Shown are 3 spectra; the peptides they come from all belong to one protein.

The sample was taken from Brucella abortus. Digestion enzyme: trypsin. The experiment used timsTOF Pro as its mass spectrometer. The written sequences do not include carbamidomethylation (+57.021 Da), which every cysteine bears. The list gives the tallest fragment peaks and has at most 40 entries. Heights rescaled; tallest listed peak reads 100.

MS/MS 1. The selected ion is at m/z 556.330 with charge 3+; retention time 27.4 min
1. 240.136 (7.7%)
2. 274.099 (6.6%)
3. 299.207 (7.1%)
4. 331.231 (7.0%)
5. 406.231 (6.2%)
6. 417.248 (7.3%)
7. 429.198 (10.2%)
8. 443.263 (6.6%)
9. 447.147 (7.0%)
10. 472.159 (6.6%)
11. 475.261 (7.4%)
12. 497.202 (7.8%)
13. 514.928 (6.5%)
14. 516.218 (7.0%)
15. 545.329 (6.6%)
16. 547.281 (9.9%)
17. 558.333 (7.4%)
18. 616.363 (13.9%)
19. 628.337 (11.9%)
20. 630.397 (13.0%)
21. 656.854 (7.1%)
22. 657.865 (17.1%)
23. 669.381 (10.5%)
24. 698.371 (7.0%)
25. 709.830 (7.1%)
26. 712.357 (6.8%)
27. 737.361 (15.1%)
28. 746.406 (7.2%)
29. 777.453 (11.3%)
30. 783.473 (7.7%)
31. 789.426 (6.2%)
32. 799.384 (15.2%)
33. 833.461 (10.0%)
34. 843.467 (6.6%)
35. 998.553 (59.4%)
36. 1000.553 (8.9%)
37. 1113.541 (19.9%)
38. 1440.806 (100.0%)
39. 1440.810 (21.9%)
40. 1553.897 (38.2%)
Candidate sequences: {"ILKGEKPGDIAVDIAK": "secure"}
Annotated peaks:
y3	331.231
y5	545.329
y6	616.363
y10	998.553
y12^2+	628.337
y13^2+	656.854
y14	1440.806
y15	1553.897
y15^2+	777.453
int. LKG	299.207
int. KGEK	443.263

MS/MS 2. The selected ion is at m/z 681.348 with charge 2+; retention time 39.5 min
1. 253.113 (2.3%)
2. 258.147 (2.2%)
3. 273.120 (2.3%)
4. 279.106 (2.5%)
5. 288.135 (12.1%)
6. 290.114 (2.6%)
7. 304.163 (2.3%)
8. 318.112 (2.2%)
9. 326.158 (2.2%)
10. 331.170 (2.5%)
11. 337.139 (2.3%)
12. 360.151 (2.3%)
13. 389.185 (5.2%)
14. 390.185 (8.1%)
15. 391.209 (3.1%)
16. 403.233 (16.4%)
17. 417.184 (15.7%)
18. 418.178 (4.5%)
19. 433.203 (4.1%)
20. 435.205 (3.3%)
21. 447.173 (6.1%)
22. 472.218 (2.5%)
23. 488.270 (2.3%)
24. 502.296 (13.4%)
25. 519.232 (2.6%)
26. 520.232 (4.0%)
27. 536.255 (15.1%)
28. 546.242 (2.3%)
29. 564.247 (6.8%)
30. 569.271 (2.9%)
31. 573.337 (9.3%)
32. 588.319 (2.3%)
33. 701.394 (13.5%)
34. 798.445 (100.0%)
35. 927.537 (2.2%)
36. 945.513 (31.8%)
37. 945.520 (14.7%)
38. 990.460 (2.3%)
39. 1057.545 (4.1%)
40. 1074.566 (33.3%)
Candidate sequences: {"MGVEFPQAVIDR": "secure"}
Annotated peaks:
y3	403.233
y4	502.296
y5	573.337
y6	701.394
y7	798.445
y8	945.513
y9	1074.566
b3	288.135
b4	417.184
b5	564.247
y2-NH3	273.120
y7-NH3^2+	391.209
y9-NH3	1057.545
b5-H2O	546.242
a4	389.185
a5	536.255

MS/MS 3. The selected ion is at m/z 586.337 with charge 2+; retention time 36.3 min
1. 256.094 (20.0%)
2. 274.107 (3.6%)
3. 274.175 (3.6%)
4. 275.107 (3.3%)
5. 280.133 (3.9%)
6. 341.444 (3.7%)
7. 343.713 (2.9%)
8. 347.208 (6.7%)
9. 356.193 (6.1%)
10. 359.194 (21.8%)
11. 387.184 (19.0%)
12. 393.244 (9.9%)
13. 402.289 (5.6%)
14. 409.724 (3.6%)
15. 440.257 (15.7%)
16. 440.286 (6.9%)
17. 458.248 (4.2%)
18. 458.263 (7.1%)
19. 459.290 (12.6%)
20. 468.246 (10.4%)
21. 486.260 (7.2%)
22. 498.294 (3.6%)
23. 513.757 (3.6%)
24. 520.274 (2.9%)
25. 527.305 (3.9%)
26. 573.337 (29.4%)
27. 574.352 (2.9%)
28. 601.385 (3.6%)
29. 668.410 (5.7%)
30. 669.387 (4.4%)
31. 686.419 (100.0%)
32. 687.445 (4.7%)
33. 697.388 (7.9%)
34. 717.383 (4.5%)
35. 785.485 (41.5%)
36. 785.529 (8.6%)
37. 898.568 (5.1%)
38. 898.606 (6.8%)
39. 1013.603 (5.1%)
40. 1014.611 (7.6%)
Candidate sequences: {"GTDLVINLGAAK": "secure"}
Annotated peaks:
y5	459.290
y6	573.337
y7	686.419
y7^2+	343.713
y8	785.485
y8^2+	393.244
y9	898.568
y10	1013.603
b3	274.107
b4	387.184
b5	486.260
y7-NH3	669.387
y10-H2O^2+	498.294
b3-H2O	256.094
b5-H2O	468.246
a4	359.194
a5	458.263
int. NLGA	356.193
int. LVIN	440.286

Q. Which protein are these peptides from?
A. ABC transporter, periplasmic substrate-binding protein, hypothetical (BruAb1_2028, Q57AK5).

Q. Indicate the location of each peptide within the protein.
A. ILKGEKPGDIAVDIAK (275-290), GTDLVINLGAAK (291-302), MGVEFPQAVIDR (304-315).

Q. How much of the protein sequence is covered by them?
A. 40 of 321 residues; coverage 12%.